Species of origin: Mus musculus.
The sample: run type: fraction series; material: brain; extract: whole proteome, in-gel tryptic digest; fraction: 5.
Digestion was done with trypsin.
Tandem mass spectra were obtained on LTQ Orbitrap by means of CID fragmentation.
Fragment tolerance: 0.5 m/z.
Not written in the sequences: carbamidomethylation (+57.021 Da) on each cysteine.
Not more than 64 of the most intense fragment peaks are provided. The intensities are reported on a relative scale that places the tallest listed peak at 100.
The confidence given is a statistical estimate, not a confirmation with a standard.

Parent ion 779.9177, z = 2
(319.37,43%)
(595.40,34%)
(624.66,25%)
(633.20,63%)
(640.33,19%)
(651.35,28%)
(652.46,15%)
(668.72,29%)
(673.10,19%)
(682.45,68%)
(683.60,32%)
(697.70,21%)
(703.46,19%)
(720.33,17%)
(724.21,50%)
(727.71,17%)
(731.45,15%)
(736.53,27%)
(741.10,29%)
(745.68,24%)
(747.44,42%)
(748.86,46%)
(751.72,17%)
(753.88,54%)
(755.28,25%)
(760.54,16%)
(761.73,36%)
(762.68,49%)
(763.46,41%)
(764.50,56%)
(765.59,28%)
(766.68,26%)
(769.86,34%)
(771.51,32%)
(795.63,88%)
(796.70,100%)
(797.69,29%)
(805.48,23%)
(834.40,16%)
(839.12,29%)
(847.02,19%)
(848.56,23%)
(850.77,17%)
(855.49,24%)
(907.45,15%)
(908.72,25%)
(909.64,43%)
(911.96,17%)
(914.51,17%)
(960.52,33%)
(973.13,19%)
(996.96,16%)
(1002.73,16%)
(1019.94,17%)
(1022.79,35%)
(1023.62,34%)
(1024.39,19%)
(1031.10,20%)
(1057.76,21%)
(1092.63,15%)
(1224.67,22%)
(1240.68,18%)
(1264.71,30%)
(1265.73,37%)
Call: FFNQNILSYITAK
Certainty: high
Molecular formula: C74H111N17O20
Intensity explained: 29%
Backbone bonds with an ion: 7 of 12
Taxon: Mus musculus
Measured neutral mass: 1557.821 Da
Labelled peaks: y3 at 319.37; y5 at 595.40; y11²⁺ at 633.20; b5 at 651.35; b5 iso1 at 652.46; y6 at 682.45; y6 iso1 at 683.60; b6 at 764.50; b6 iso1 at 765.59; y7 at 795.63; y8 at 908.72; y9 at 1022.79; b10 at 1240.68; y11 at 1264.71